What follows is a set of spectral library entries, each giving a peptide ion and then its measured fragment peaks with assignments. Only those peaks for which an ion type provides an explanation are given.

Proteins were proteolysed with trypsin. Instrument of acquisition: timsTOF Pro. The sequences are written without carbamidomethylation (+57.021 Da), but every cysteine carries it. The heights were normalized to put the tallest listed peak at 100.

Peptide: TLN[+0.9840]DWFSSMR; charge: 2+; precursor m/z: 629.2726
330.162 6 b3
393.190 5 y3
480.216 20 y4
530.220 8 internal LN[+0.9840]DW
610.266 14 y5-NH3
620.771 6 parent-NH3²⁺
627.283 55 y5
796.322 6 y6-NH3
813.365 56 y6
928.388 18 y7
1026.396 6 y8-NH3
1043.417 92 y8
1044.419 100 y8 13C
Certainty: 0.99

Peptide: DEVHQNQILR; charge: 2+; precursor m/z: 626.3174
383.273 7 y3-H2O
454.751 40 y7²⁺
455.251 43 y7²⁺ 13C
481.205 7 b4
495.776 13 y8-NH3²⁺
504.283 46 y8²⁺
508.220 7 internal HQNQ
529.343 6 y4
617.804 15 parent-NH3²⁺
618.305 15 parent-NH3²⁺ 13C
643.377 51 y5
771.439 100 y6
908.495 58 y7
1077.521 11 b9
1119.578 6 y9-NH3
Certainty: 0.99

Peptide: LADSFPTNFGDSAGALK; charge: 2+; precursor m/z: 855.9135
274.100 3 internal ADS
300.153 6 b3
313.148 6 internal PTN
332.122 4 internal DSF-H2O
350.130 3 internal DSF
369.171 6 b4-H2O
387.187 13 b4
490.250 3 y10²⁺
506.257 53 a5
516.239 37 b5-H2O
534.253 49 b5
546.317 11 y6
589.288 31 y12²⁺
632.266 4 internal PTNFGD
643.344 3 y7-H2O
661.350 5 y7
662.824 16 y13²⁺
663.322 19 y13²⁺ 13C
697.337 3 y14-H2O²⁺
718.365 34 y8
732.354 5 b7
799.381 3 y16²⁺
846.382 3 b8
846.907 10 parent-H2O²⁺
847.385 4 parent-NH3²⁺
865.435 18 y9
979.466 4 y10
1080.526 10 y11
1177.575 100 y12
Certainty: 0.99